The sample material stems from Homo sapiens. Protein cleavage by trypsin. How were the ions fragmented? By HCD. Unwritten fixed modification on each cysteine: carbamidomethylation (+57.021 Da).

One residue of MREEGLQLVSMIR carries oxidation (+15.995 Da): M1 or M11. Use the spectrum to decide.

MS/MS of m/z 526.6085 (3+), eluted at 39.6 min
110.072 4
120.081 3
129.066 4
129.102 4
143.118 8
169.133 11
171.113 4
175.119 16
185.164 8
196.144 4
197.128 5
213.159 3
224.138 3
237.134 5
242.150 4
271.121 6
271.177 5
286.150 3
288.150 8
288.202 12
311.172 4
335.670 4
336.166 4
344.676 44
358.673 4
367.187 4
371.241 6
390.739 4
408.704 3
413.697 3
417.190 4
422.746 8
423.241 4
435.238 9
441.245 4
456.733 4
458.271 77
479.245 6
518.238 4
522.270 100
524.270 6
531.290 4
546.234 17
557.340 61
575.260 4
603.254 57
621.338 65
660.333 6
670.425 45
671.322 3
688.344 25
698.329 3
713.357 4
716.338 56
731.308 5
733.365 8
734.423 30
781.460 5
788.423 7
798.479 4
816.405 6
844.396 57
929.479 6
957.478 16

The site is M11, and the peptide is written MREEGLQLVSM[+15.9949]IR. M11 accounts for y4+ at 522.270, b5+ at 603.254 and y5+ at 621.338, which M1 cannot do.

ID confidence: confident
Fragment ions:
y4+ 522.270
y4-CH4SO+ 458.271
y5+ 621.338
y5-CH4SO+ 557.340
b5+ 603.254
b7+ 844.396
b6+ 716.338
y6-CH4SO+ 670.425
y6+ 734.423
a6+ 688.344
b4+ 546.234
y1+ 175.119
b8+ 957.478
y2+ 288.202
y3+ 435.238
internal LV-CO 185.164
b2+ 288.150
internal GL-CO 143.118
a7+ 816.405
b2-NH3+ 271.121
b8++ 479.245
y3-CH4SO+ 371.241
y2-NH3+ 271.177
b6++ 358.673
a5+ 575.260
y5++ 311.172
b3+ 417.190
a4+ 518.238
y7-CH4SO+ 798.479
internal LQ 242.150
internal GL 171.113
b7-H2O++ 413.697
b6-H2O+ 698.329
internal LV 213.159
internal RE 286.150